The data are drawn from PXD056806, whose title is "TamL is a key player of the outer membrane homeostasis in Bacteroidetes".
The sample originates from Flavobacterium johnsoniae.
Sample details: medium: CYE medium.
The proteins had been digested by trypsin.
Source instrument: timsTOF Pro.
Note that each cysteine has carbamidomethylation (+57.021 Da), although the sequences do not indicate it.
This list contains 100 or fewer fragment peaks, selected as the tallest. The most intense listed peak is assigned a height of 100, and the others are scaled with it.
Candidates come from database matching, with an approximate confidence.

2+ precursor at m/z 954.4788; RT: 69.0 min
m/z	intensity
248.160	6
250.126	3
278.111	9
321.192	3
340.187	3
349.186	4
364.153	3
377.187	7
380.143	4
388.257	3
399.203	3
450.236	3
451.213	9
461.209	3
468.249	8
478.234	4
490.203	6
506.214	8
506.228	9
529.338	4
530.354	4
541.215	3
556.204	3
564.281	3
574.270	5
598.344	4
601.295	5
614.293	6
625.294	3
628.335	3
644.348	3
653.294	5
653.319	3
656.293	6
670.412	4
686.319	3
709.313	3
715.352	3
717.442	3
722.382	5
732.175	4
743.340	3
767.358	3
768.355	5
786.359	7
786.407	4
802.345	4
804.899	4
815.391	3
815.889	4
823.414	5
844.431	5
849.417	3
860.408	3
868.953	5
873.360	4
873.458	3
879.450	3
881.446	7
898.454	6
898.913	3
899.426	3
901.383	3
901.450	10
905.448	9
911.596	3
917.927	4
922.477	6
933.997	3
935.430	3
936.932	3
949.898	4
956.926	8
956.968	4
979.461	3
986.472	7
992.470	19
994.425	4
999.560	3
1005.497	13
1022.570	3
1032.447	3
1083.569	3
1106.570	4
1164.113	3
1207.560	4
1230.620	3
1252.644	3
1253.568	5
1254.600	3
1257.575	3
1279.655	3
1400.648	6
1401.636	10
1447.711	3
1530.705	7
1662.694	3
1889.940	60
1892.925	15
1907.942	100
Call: QPLEYATISIM[Oxidation]APNDTK (0.90)
PTMs: oxidation on M11; Theoretical neutral mass: 1906.9346 Da; Share of listed intensity explained: 32%; Residues whose order the peaks leave open: Q1-E4, Y5-I8, I10-D15, T16-K17
Assigned peaks: 248.160: y2+, 321.192: b3-H2O+, 450.236: b4-H2O+, 451.213: b4-NH3+, 468.249: b4+, 614.293: b5-NH3+, 786.359: b7-NH3+, 881.446: y16-H2O++, 898.454: b8-H2O+, 905.448: y8+, 922.477: precursor-CH4SO++, 986.472: b9-NH3+, 992.470: y9+, 1907.942: precursor+
Looks chimeric with: YNVEFM[Oxidation]TQIYNDQPK, charge 2, m/z 953.44; its peaks: 506.228: b4+, 601.295: y5+, 653.294: b5+, 1005.497: y8+, 1400.648: y11+